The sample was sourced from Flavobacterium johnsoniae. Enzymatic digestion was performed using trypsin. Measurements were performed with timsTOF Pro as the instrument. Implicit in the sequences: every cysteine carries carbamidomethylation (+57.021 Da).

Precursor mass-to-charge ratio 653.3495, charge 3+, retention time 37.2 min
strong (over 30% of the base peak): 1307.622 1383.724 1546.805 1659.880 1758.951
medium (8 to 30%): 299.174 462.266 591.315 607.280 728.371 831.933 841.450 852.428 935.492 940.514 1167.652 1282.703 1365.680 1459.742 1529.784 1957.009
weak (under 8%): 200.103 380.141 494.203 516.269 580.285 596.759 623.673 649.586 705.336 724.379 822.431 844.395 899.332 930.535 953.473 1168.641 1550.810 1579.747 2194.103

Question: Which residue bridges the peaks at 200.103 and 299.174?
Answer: Delta = 99.071; match: valine (V) (residue mass 99.068).

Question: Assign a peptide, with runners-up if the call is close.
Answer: AQVIYTDNIVLHESLSR (confident)

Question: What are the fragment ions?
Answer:
  200.103 b2
  299.174 b3
  462.266 y4
  591.315 y5
  728.371 y6
  841.450 y7
  935.492 y16-NH3^2+
  940.514 y8
  1167.652 y10
  1383.724 y12
  1529.784 y13-NH3
  1546.805 y13
  1659.880 y14
  1758.951 y15

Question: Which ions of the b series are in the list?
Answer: b2 and b3.

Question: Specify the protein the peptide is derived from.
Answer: Glycosyl transferase family 2 (SAMN05444388_105261, A0A1M5P8C9), residues 178 to 194.

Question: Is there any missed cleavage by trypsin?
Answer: No missed sites.

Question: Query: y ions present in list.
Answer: y4, y5, y6, y7, y8, y10, y12, y13, y14 and y15.